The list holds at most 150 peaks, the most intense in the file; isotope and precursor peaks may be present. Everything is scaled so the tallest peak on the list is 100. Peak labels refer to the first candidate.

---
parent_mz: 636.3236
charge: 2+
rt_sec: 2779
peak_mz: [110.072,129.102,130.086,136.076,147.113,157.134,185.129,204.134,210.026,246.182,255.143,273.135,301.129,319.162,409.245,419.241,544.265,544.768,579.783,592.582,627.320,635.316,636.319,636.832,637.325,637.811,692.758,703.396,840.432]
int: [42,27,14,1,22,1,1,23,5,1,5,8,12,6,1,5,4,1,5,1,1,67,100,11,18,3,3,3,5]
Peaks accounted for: 110.072 imm(H), 129.102 y1-H2O, 130.086 y1-NH3, 147.113 y1, 157.134 a2, 185.129 b2, 204.134 y2, 319.162 y3, 544.265 y10²⁺, 544.768 y10²⁺+i, 579.783 y11²⁺, 627.320 prec-H2O²⁺, 703.396 y7
Proposed peptide: LASC[+57.0215]HTAVIDGK (0.99)
Chemical formula: C53H90N16O18S
Calculated mass: 1270.6340 Da
Matched intensity: 38%
Bond coverage: 6 of 11
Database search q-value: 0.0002
Order not fixed by the main ion series: S3-H5, T6-I9

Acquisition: The sample material stems from Pseudomonas putida KT2440. The sample: strain: PaW85 (KT2440 isogenic); material: whole cells; genotype: truA deletion; medium: M9 glucose + casamino acids; time: mid-log phase. Proteolytic enzyme: trypsin. Mass spectrometer: LTQ Orbitrap XL.